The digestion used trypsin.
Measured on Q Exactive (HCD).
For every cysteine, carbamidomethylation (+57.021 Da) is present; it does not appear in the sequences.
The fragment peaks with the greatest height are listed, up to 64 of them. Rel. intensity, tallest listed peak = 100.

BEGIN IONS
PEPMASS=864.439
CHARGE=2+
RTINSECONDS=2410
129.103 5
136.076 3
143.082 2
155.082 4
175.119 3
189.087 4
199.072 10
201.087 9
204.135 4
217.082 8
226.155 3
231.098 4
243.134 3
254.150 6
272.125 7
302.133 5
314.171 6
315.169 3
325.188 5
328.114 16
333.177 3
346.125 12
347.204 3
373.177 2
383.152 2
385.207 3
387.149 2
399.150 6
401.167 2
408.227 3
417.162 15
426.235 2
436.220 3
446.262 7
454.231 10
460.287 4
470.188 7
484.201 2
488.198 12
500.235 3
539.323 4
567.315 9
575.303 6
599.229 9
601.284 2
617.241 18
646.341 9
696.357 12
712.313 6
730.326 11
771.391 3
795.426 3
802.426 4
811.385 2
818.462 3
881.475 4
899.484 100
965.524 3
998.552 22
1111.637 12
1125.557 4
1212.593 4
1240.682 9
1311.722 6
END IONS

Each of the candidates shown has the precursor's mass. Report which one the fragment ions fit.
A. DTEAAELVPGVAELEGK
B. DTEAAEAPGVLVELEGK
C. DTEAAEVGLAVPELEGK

Result: A, DTEAAELVPGVAELEGK.

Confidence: 0.99
Identified fragments: y1-H2O = 129.103; AA internal = 143.082; PG internal = 155.082; a2 = 189.087; b2-H2O = 199.072; EA internal = 201.087; y2 = 204.135; b2 = 217.082; TE internal = 231.098; EL internal = 243.134; VPG internal = 254.150; EAA internal = 272.125; TEA internal = 302.133; AEL internal = 314.171; y3-H2O = 315.169; PGVA internal = 325.188; b3-H2O = 328.114; y3 = 333.177; b3 = 346.125; AAEL internal = 385.207; b4-H2O = 399.150; EAAE internal = 401.167; b4 = 417.162; y4 = 446.262; PGVAE internal = 454.231; b5-H2O = 470.188; b5 = 488.198; PGVAEL internal = 567.315; y5 = 575.303; b6-H2O = 599.229; b6 = 617.241; y6 = 646.341; b7-H2O = 712.313; b7 = 730.326; y8 = 802.426; b8-H2O = 811.385; y9-H2O = 881.475; y9 = 899.484; y10 = 998.552; y11 = 1111.637; y12 = 1240.682; y13 = 1311.722